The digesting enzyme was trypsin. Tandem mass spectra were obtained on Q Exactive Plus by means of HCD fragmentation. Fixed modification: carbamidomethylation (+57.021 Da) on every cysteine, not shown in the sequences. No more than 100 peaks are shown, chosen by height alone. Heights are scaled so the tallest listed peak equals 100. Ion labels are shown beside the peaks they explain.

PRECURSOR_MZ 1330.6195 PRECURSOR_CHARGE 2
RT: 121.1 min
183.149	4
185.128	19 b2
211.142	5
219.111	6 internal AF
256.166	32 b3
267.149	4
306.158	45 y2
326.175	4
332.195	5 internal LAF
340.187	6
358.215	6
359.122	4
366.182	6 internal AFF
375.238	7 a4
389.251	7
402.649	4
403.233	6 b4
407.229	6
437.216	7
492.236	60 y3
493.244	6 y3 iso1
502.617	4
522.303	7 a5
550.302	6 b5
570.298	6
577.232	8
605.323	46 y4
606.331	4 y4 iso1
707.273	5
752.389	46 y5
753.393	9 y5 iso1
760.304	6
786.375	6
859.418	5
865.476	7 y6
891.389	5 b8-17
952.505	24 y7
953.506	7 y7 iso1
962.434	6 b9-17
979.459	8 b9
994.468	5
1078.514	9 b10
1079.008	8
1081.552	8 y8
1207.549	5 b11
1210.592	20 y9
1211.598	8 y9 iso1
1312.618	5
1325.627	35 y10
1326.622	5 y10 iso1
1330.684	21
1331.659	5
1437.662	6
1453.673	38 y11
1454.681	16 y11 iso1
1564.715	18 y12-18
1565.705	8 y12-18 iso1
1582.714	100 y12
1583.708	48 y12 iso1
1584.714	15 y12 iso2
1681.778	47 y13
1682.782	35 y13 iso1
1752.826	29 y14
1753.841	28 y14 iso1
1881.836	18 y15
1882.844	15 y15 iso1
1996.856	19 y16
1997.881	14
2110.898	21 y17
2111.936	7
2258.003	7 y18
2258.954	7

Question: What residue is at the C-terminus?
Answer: That is arginine (R).

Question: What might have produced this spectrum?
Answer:
- ALAFFNDEAVEQDEESLFLWMR (confidence 0.99)

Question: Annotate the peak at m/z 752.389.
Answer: The annotation at m/z 752.389 is y5, which stands for the last 5 residues (FLWMR), charge 1+.

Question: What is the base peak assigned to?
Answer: m/z 1582.714 is y12: the last 12 residues (EQDEESLFLWMR), charge 1+.

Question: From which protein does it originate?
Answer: Bifunctional aspartokinase/homoserine dehydrogenase 2 (metL, P00562), residues 515 to 536.

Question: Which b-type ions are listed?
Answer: b2, b3, b4, b5, b9, b10 and b11.